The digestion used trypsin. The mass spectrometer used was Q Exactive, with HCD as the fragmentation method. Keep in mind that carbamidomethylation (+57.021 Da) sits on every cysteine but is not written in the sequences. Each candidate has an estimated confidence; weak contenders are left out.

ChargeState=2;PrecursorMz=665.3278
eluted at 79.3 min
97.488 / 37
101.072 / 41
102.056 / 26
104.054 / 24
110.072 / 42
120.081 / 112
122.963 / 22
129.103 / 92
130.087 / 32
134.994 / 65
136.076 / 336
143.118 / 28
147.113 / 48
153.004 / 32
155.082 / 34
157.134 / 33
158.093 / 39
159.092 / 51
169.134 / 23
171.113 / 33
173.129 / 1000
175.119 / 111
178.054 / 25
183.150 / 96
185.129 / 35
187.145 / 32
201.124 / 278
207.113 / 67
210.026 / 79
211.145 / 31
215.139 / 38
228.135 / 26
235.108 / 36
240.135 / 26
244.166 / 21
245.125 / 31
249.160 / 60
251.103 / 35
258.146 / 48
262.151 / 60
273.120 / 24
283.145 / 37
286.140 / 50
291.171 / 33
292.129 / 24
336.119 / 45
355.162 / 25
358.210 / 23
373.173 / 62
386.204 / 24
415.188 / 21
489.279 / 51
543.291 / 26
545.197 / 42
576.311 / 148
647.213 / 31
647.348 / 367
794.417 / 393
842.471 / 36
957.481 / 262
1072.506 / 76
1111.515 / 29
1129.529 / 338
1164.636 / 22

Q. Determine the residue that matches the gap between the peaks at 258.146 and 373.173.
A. Measured gap 115.027 versus residue mass 115.027: a match to aspartate (D).

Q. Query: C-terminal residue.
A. That is arginine (R).

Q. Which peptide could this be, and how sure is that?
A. {"SLGDYFASNLSR": "firm, 99%"}

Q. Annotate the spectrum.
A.
175.119  y1+
262.151  y2+
489.279  y4+
576.311  y5+
647.348  y6+
794.417  y7+
957.481  y8+
1072.506  y9+
1129.529  y10+
201.124  b2+
258.146  b3+
373.173  b4+
158.093  y1-NH3+
245.125  y2-NH3+
358.210  y3-NH3+
1111.515  y10-H2O+
240.135  b3-H2O+
355.162  b4-H2O+
173.129  a2+
143.118  int LG-CO
171.113  int LG
228.135  int NL
273.120  int ASN
286.140  int LGD
336.119  int GDY
386.204  int ASNL
120.081  immonium F
136.076  immonium Y

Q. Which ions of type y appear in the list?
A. y1, y2, y4, y5, y6, y7, y8, y9 and y10.

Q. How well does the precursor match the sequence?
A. m/z calculated: 665.3253. Resulting error: +3.7 ppm.

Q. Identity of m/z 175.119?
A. It is y1+ at m/z 175.119: the last residue (R), charge 1+.